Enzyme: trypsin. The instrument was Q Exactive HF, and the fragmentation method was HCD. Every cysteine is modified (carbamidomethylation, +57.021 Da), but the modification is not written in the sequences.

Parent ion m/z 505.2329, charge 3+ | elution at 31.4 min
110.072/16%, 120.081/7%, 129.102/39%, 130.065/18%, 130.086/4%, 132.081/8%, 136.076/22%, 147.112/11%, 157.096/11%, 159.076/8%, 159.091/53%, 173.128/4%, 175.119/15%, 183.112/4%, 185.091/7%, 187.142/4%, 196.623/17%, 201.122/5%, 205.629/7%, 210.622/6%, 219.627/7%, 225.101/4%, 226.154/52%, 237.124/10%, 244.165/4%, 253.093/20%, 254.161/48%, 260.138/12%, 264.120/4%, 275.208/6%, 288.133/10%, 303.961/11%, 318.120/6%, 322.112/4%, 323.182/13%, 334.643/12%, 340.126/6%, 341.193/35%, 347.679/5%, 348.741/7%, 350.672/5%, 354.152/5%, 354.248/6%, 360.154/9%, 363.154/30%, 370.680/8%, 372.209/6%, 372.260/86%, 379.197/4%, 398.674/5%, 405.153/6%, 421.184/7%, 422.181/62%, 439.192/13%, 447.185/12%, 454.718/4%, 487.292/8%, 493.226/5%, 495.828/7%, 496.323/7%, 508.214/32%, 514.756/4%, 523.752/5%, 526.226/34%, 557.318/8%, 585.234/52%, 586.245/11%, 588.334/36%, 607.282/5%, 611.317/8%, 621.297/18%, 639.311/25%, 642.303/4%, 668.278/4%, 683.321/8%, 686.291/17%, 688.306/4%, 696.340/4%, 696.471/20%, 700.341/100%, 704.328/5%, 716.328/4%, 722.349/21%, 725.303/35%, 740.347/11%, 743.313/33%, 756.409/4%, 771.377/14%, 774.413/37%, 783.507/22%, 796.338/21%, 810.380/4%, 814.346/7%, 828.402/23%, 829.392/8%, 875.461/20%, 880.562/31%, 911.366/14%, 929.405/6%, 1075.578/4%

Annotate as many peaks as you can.
F immonium at 120.081; Y immonium at 136.076; y1 at 175.119; b4-H2O 2+ at 210.622; b4 2+ at 219.627; b2 at 254.161; y2-NH3 at 318.120; b3-H2O at 323.182; y5-H2O 2+ at 334.643; b3 at 341.193; b6 2+ at 350.672; int. PFD at 360.154; y6-H2O 2+ at 363.154; y7-H2O 2+ at 398.674; y3-NH3 at 405.153; y3 at 422.181; int. SPFD at 447.185; y5-H2O at 668.278; y5 at 686.291; b6 at 700.341; y6-H2O at 725.303; y6 at 743.313; b7 at 771.377; y7-H2O at 796.338; b8-H2O at 810.380; y7 at 814.346; b8 at 828.402; y8-H2O at 911.366

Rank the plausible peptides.
RPSPFDAGTYSCR (almost certain, 99%)

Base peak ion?
That's b6 at m/z 700.341, in other words the first 6 residues (RPSPFD), charge 1+.

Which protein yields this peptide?
Myosin-binding protein C, fast-type (Mybpc2, Q5XKE0), residues 1104 to 1116.